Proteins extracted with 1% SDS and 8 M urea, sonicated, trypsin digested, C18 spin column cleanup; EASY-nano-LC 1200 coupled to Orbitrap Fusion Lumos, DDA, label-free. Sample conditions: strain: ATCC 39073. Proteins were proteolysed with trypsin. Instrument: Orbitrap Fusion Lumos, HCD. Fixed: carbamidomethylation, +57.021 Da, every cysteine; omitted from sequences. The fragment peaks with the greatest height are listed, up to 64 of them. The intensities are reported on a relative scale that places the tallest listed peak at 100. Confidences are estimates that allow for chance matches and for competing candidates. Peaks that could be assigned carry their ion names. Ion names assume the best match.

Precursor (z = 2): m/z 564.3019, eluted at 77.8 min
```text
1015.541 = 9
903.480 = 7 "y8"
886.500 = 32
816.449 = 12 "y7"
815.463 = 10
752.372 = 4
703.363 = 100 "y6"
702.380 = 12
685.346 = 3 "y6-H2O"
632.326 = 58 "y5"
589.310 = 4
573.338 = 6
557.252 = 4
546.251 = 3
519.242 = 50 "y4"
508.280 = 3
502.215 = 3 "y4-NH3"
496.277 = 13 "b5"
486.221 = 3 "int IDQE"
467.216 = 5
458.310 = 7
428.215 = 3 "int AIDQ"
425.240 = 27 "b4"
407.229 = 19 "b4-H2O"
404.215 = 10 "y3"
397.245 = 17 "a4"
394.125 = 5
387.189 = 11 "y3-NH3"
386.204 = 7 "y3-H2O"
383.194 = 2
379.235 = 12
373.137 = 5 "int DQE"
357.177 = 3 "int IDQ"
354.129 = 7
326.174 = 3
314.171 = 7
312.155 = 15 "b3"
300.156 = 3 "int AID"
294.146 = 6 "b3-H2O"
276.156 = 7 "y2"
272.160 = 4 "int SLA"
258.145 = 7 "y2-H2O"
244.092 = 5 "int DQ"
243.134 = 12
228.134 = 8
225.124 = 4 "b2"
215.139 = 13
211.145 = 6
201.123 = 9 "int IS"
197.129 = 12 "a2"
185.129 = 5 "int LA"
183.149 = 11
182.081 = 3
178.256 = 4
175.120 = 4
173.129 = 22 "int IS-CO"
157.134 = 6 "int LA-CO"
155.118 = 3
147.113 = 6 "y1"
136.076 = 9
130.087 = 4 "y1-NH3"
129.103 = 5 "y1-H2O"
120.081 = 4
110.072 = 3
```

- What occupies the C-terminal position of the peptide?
  Lysine, symbol K.

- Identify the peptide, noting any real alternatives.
  [-17.0265]-QISLAIDQEK
Estimated probability: 0.99
Probably mixed in: LEALEDLGIR, charge 2, m/z 564.82; its peaks: y1 175.120, b2 243.134, b3 314.171, y4 458.310, y5 573.338, y6 702.380, y7 815.463, y8 886.500, y9 1015.541